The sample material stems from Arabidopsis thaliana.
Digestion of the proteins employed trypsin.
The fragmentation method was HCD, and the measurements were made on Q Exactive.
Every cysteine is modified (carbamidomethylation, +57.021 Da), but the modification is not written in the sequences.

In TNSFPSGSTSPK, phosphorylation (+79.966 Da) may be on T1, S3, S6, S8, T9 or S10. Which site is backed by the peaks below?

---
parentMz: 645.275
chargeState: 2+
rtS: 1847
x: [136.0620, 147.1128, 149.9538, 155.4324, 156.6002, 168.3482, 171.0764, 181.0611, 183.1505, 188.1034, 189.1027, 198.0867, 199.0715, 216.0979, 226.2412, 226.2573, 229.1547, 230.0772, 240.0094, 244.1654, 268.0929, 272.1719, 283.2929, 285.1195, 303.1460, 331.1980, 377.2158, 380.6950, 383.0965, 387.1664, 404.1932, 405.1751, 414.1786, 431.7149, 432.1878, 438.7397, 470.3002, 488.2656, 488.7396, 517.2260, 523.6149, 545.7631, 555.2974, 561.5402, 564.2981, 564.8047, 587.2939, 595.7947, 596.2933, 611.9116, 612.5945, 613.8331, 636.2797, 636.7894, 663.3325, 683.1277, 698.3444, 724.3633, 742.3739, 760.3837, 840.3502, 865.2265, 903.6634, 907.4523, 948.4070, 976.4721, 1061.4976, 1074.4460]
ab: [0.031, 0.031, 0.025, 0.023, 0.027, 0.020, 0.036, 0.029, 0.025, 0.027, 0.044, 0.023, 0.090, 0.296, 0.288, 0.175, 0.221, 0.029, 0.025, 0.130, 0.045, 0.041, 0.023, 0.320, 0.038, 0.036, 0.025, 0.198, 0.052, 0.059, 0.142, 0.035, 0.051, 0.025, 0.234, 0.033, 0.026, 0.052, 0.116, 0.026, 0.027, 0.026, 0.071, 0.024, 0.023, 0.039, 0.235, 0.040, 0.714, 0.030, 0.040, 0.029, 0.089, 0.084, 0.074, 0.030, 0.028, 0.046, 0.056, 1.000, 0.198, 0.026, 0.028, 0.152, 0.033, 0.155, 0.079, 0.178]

The modification is located at S3, i.e. TNS(+79.97)FPSGSTSPK. Ion(s) b2 at 216.0979 and y10 at 1074.4460: match for S3, no match for T1. There is a fit between y8(2+) at 380.6950, y8 at 760.3837 and y9 at 907.4523 and S3, and none between y8(2+) at 380.6950, y8 at 760.3837 and y9 at 907.4523 and S6. ion(s): y8(2+) at 380.6950, y8 at 760.3837 and y9 at 907.4523 | fits: S3 | does not fit: S8.

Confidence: very high
Annotated peaks:
- y8, 760.38
- b3-98, 285.12
- b2, 216.10
- b4-98, 432.19
- y8(2+), 380.70
- y10, 1074.45
- y10-98, 976.47
- y9, 907.45
- y2, 244.17
- y10-98(2+), 488.74
- b2-17, 199.07
- y7, 663.33
- y8-18, 742.37
- b3, 383.10
- y3, 331.20
- b10-98, 948.41
- y1, 147.11
- a2, 188.10
- y11-98(2+), 545.76
- int PSGSTS, 517.23
- b2-18, 198.09